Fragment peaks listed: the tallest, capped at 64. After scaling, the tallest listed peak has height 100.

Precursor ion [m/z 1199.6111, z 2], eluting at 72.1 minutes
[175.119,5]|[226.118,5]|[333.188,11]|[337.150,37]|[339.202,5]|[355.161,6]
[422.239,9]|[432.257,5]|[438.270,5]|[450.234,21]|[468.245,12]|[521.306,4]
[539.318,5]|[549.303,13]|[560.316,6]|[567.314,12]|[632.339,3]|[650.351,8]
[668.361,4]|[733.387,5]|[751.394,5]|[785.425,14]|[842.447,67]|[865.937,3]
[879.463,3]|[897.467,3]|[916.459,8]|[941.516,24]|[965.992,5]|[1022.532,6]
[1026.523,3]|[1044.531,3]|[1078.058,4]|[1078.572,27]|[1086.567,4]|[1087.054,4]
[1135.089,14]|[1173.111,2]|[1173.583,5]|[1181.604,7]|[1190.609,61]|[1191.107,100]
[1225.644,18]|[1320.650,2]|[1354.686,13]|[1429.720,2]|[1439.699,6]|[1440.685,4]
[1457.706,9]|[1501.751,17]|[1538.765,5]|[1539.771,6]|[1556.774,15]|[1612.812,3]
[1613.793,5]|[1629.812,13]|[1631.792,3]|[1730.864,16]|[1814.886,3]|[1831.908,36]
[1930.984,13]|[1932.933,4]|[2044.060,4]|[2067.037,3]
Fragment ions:
ion	m/z
y1	175.12
y3	333.19
y4	432.26
y6	560.32
y8	785.43
y9	842.45
y10	941.52
y11	1078.57
y12	1225.64
y13	1354.69
y14	1501.75
y15	1629.81
y16	1730.86
y16++	865.94
y17	1831.91
y17++	916.46
y18	1930.98
y18++	965.99
y19	2044.06
y19++	1022.53
y20++	1086.57
y21++	1135.09
b3	355.16
b4	468.25
b5	567.31
b6	668.36
b8	897.47
b9	1044.53
b10	1173.58
b11	1320.65
b12	1457.71
b13	1556.77
b14	1613.79
y17-NH3	1814.89
y20-NH3++	1078.06
b3-H2O	337.15
b4-H2O	450.23
b5-H2O	549.30
b6-H2O	650.35
b8-H2O	879.46
b9-H2O	1026.52
b12-H2O	1439.70
b12-NH3	1440.69
b13-H2O	1538.77
a5	539.32
a12	1429.72
prec-H2O++	1190.61
prec-NH3++	1191.11
PQ internal	226.12
PQL internal	339.20
PQLV internal	438.27
b13-H2O M+1	1539.77
Top candidate: EPQLVTTQFEFHVGPQGAVGTR [99%]
Explained intensity: 93%
Bonds covered: 18 of 21
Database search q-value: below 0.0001
Source protein: Periplasmic binding protein (Pden_2980, A1B6B9)
Protein positions: 103-124
Observed mass: 2397.208 Da
Stretches of unproven order: P15-Q16, G17-A18, G20-T21

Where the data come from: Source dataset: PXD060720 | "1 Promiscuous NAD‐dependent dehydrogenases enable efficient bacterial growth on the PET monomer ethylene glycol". The sample derives from Paracoccus denitrificans SD1. Sample conditions: material: cells. Proteins were cut into peptides with trypsin. Fragment spectra were generated by HCD and measured on Orbitrap Exploris 480.